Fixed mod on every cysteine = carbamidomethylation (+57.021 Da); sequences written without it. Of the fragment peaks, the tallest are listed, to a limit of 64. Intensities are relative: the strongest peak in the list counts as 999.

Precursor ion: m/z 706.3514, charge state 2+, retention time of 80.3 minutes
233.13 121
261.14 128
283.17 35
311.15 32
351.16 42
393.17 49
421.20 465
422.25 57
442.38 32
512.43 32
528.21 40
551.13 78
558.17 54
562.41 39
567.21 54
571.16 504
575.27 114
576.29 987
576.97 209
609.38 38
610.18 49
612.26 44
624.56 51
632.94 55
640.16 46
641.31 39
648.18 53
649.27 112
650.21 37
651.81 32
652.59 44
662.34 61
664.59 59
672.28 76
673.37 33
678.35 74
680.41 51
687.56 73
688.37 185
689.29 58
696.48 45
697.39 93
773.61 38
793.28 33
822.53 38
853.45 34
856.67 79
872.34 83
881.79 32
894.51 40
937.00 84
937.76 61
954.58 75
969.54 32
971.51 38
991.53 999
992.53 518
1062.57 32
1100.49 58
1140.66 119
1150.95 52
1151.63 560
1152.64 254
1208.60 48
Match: FICPTEIAEFGK, probability 98%
Molecular formula: C65H98N14O19S
Monoisotopic mass: 1410.6853 Da
Bond coverage: 6 of 11
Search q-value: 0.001
Protein: Alkyl hydroperoxide reductase C (ahpC, Q1DC07)
Species: Myxococcus xanthus
Peptide ends: one end was not made by the enzyme
Order not shown by the fragments: T5-E9, G11-K12
Explained peaks:
233.13 121 a(2)
261.14 128 b(2)
283.17 35 ?
311.15 32 ?
351.16 42 y(3)
393.17 49 a(3)
421.20 465 b(3)
422.25 57 b(3) iso1
442.38 32 ?
512.43 32 ?
528.21 40 ?
551.13 78 ?
558.17 54 ?
562.41 39 ?
567.21 54 ?
571.16 504 ?
575.27 114 ?
576.29 987 y(10)++
576.97 209 ?
609.38 38 ?
610.18 49 ?
612.26 44 ?
624.56 51 ?
632.94 55 y(11)++
640.16 46 ?
641.31 39 ?
648.18 53 ?
649.27 112 ?
650.21 37 ?
651.81 32 ?
652.59 44 ?
662.34 61 ?
664.59 59 ?
672.28 76 ?
673.37 33 ?
678.35 74 ?
680.41 51 ?
687.56 73 ?
688.37 185 ?
689.29 58 ?
696.48 45 ?
697.39 93 prec-H2O++
773.61 38 ?
793.28 33 ?
822.53 38 ?
853.45 34 ?
856.67 79 ?
872.34 83 ?
881.79 32 ?
894.51 40 y(8)
937.00 84 ?
937.76 61 ?
954.58 75 ?
969.54 32 ?
971.51 38 ?
991.53 999 y(9)
992.53 518 y(9) iso1
1062.57 32 ?
1100.49 58 ?
1140.66 119 ?
1150.95 52 ?
1151.63 560 y(10)
1152.64 254 y(10) iso1
1208.60 48 b(10)

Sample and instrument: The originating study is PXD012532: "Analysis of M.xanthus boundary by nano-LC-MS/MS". Sample from Myxococcus xanthus DK 1622. Recorded for this sample: strain: DK1622; material: colony cells from interaction zone; medium: CTT agar (1.5%); pairing: wild type with wild type (non-boundary); genotype: wild type. The digesting enzyme was trypsin. Precursors were fragmented using CID; instrument: LTQ Orbitrap Velos. Fragment tolerance: 0.5 m/z.